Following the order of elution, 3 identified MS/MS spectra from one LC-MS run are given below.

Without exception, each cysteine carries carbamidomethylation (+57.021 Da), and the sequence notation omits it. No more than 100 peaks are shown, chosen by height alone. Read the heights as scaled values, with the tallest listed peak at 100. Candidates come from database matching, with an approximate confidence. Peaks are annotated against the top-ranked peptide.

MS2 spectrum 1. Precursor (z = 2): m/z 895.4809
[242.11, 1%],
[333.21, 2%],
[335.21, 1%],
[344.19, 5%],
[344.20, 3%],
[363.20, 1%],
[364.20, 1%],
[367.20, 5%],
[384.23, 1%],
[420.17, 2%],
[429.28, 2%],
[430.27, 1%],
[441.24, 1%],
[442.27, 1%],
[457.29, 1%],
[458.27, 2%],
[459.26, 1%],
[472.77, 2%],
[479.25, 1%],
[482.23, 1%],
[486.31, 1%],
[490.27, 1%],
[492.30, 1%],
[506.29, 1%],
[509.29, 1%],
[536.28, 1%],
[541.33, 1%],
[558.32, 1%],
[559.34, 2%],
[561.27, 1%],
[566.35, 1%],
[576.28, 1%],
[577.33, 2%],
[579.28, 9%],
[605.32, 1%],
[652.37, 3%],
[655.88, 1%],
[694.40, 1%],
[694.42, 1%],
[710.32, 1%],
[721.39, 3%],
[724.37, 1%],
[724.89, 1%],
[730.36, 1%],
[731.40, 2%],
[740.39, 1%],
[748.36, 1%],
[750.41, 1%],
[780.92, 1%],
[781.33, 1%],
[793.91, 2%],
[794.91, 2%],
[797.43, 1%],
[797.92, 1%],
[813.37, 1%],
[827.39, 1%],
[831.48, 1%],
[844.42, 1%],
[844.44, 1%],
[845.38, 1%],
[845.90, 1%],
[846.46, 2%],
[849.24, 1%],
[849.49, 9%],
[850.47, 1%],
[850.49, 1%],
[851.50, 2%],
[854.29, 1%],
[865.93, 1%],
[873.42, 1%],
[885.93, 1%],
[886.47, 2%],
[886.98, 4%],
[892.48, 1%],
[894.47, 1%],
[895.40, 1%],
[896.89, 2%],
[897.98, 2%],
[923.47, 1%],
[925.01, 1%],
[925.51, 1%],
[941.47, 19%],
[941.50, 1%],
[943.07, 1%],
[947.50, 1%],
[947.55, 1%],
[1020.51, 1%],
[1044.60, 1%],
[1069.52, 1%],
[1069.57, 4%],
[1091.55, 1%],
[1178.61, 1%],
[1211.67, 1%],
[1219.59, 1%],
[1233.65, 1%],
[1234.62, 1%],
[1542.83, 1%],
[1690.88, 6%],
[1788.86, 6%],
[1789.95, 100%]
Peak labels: 367.20 is y3 +YGK | 482.23 is y4 +D | 579.28 is y5 +P | 844.42 is y8 +PPA | 941.47 is y9 +P | 1069.57 is y10 +K | 797.43 is y14^2+ | 1690.88 is y15 +P | 344.20 is b3 +VPF | 558.32 is b5 +LT | 721.39 is b6 +Y | 849.49 is b7 +K | 1211.67 is b11 | 793.91 is b14^2+ +PDY | 561.27 is y5-H2O | 827.39 is y8-NH3 | 923.47 is y9-H2O | 831.48 is b7-H2O | 886.47 is precursor-H2O^2+ | 886.98 is precursor-NH3^2+ | 1789.95 is precursor | 459.26 is internal PFLT | 490.27 is internal TYKP | 850.49 is b7 iso1
Potential peptides: {"VPFLTYKPPPAPDYGK": 0.99}
PTMs: none; Calculated mass: 1788.9451 Da; Cleavages seen: 11 of 15; Protein: DUF3089 domain-containing protein (CCNA_01500, A0A0H3C6S2); Position in protein: 43-58; Measured neutral mass: 1788.947 Da; Order taken from the database: L4-T5, P9-A11, G15-K16

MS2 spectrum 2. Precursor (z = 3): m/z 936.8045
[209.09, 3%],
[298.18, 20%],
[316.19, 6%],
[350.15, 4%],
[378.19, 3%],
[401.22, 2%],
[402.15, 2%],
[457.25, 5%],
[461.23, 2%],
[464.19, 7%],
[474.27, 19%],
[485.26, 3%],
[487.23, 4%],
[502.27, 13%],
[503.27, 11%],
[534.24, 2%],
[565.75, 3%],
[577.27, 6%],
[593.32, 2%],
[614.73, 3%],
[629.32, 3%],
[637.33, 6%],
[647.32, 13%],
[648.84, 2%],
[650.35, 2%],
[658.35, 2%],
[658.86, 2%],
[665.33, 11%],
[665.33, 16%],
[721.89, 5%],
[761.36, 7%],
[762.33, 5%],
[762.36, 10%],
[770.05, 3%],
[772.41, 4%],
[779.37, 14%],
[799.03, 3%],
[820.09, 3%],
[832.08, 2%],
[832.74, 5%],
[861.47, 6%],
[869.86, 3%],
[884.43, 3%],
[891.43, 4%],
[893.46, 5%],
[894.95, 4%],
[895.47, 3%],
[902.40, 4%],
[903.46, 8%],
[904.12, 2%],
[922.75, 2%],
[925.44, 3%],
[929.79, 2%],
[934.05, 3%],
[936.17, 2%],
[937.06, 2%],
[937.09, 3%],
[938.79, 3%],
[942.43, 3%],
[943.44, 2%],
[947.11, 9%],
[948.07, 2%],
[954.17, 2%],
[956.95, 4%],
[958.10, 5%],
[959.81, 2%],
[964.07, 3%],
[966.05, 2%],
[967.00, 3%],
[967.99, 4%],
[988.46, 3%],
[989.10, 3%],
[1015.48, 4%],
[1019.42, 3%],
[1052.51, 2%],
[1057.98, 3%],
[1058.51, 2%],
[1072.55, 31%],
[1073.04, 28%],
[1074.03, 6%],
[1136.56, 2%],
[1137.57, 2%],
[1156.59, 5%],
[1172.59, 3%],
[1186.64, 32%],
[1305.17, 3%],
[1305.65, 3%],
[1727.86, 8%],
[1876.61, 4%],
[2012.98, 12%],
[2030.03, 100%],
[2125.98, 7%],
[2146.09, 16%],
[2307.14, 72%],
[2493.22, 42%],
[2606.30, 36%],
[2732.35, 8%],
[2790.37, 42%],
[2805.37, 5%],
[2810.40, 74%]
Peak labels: 1186.64 is y11 | 721.89 is y13^2+ +QQ | 772.41 is y14^2+ +T | 893.46 is y17^2+ +GGQ | 967.00 is y18^2+ +F | 2030.03 is y19 +P | 1072.55 is y20^2+ +N | 2307.14 is y21 +Y | 2493.22 is y22 +W | 2606.30 is y23 +L | 316.19 is b3 +TTL | 502.27 is b4 +W | 665.33 is b5 +Y | 779.37 is b6 +N | 648.84 is y12-H2O^2+ | 2012.98 is y19-NH3 | 298.18 is b3-H2O | 647.32 is b5-H2O | 761.36 is b6-H2O | 762.36 is b6-NH3 | 474.27 is a4 | 637.33 is a5 | 350.15 is internal WY | 401.22 is internal TLW | 464.19 is internal WYN | 487.23 is internal PFGGQ | 1073.04 is y20^2+ iso1
Potential peptides: {"TTLWYNPFGGQTQQPGGLTDRLETK": 0.90}
PTMs: none; Calculated mass: 2807.3879 Da; Cleavages seen: 10 of 24; Protein: TonB-dependent receptor (CCNA_00615, A0A0H3C5V2); Position in protein: 519-543; Measured neutral mass: 2807.392 Da; Order taken from the database: G9-Q11, P15-K25

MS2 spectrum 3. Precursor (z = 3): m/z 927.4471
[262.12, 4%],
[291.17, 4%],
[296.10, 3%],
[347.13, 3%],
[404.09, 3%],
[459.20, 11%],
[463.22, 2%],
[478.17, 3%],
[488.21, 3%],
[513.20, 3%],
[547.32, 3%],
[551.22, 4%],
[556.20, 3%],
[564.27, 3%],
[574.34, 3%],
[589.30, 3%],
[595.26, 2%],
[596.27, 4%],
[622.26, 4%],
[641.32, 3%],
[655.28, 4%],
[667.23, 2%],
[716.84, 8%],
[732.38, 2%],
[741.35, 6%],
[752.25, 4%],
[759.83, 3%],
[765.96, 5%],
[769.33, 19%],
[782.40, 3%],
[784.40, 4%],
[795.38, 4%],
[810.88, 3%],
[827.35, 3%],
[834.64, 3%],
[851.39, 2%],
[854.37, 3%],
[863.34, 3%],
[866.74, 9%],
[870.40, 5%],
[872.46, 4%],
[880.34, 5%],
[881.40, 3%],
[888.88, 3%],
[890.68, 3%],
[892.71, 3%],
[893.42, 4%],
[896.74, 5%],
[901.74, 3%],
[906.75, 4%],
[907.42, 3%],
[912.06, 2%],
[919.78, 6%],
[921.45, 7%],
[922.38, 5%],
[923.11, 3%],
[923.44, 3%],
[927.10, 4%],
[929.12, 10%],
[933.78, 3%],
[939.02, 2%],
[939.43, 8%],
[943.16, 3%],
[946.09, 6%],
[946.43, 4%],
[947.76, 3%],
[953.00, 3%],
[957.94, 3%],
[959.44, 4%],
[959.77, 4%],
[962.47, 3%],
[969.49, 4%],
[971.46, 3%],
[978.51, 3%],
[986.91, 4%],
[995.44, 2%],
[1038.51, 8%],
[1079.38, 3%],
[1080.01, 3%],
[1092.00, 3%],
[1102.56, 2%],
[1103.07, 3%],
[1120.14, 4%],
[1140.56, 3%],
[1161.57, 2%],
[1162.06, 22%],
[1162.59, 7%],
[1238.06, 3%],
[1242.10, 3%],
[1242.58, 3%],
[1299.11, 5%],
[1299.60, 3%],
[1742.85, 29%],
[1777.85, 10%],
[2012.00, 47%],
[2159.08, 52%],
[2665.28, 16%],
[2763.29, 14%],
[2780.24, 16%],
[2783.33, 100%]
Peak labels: 463.22 is y5 | 716.84 is y13^2+ | 1742.85 is y16 +PNV | 921.45 is y17^2+ +V | 2012.00 is y19 +GI | 2159.08 is y20 +F | 1161.57 is y21^2+ +Y | 459.20 is b4 | 622.26 is b5 +Y | 769.33 is b6 +F | 939.43 is b8 +GI | 1038.51 is b9 +V | 1102.56 is b19^2+ | 969.49 is y18-NH3^2+ | 1103.07 is b19^2+ iso1
Potential peptides: {"LANCYFGIVPNVVRDELDQNGDGSK": 0.90}
PTMs: only the fixed ones; Calculated mass: 2779.3235 Da; Cleavages seen: 8 of 24; Protein: Glycosyltransferase (CCNA_00466, A0A0H3C5G9); Position in protein: 195-219; Measured neutral mass: 2779.319 Da; Order taken from the database: L1-C4, G7-I8, P10-V12, V13-Q19, G21-K25

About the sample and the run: The sample under study is from Caulobacter vibrioides NA1000. Sample details: strain: NA1000; material: whole cells. The proteins underwent trypsin digestion. MS/MS acquired on timsTOF Pro.